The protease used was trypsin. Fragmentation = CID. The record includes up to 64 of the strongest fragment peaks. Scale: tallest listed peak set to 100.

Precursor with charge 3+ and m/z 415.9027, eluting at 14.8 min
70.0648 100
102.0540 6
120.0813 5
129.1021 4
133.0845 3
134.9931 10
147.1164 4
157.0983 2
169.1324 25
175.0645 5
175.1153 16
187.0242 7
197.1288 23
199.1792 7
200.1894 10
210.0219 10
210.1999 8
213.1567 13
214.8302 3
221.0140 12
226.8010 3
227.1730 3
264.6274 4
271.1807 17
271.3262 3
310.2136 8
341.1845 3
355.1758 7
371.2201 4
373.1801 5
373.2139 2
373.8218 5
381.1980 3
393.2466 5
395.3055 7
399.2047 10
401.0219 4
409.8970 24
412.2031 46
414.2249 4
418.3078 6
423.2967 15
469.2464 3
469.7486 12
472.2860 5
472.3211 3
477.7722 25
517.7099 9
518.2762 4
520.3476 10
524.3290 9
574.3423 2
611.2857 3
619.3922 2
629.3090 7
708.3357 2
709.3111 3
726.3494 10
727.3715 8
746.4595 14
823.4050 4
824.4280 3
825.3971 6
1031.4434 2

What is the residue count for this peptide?
It has 11 residues.

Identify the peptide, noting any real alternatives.
1. PVLIPPTEHSR (very strong, 99%)

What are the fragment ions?
70.06: imm. P
102.05: imm. E
169.13: a2
197.13: b2
199.18: int(LI-28)
227.17: int(LI)
264.63: y4^2
310.21: b3
381.20: y3-18
399.20: y3
409.90: precursor-18^3
412.20: y7^2
423.30: b4
520.35: b5
611.29: y5-18
629.31: y5
708.34: y6-18
726.35: y6
823.41: y7

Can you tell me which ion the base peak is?
Ion: imm. P. m/z: 70.0648. Corresponds to the immonium ion of proline.